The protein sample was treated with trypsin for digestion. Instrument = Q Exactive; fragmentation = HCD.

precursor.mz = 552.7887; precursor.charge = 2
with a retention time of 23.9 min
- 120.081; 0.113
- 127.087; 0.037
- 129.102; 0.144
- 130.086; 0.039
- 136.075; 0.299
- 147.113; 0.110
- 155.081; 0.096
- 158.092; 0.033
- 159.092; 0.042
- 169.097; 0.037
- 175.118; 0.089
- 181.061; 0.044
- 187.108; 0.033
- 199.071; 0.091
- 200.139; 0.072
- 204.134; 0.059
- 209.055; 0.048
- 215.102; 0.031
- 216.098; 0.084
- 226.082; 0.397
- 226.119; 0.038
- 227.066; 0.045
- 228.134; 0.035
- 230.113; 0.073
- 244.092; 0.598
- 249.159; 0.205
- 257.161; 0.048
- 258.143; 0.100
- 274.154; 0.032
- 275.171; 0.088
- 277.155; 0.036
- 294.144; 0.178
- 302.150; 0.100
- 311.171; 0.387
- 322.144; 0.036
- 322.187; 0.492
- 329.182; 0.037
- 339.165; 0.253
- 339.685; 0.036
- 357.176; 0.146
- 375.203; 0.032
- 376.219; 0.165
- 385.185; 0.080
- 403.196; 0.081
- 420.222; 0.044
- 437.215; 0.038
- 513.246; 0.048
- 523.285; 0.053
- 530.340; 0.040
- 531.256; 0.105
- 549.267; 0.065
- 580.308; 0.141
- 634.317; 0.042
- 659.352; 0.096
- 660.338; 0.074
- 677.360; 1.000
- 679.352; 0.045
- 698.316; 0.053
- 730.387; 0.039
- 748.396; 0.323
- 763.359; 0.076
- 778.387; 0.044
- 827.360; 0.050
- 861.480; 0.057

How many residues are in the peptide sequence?
Peptide length = 10 residues.

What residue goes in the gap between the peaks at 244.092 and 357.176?
Between the peaks lies a gap of 113.084, matching leucine or isoleucine (L/I), for which the residue mass is 113.084.

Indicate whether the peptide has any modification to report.
No, there is none to report.

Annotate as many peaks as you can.
147.113: y_1 +K, 275.171: y_2 +Q, 376.219: y_3 +T, 523.285: y_4 +F, 580.308: y_5 +G, 677.360: y_6 +P, 748.396: y_7 +A, 861.480: y_8 +I, 244.092: b_2 +EN, 357.176: b_3 +I, 129.102: y_1-H2O, 130.086: y_1-NH3, 257.161: y_2-H2O, 258.143: y_2-NH3, 659.352: y_6-H2O, 660.338: y_6-NH3, 730.387: y_7-H2O, 226.082: b_2-H2O, 227.066: b_2-NH3, 339.165: b_3-H2O, 216.098: a_2, 329.182: a_3, 127.087: int PG-CO, 155.081: int PG, 169.097: int AP, 200.139: int NI-CO, 226.119: int APG, 228.134: int NI, 230.113: int TQ, 302.150: int PGF, 403.196: int PGFT, 531.256: int PGFTQ, 120.081: imm F

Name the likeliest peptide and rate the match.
{"ENIAPGFTQK": "confident, 99%"}

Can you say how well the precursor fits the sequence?
+1.6 ppm, based on a calculated m/z of 552.7878.

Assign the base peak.
m/z 677.360 represents y_6, namely the last 6 residues (PGFTQK), charge 1+.

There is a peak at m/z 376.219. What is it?
m/z 376.219: y_3, the last 3 residues (TQK), charge 1+.

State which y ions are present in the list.
y1, y2, y3, y4, y5, y6, y7 and y8.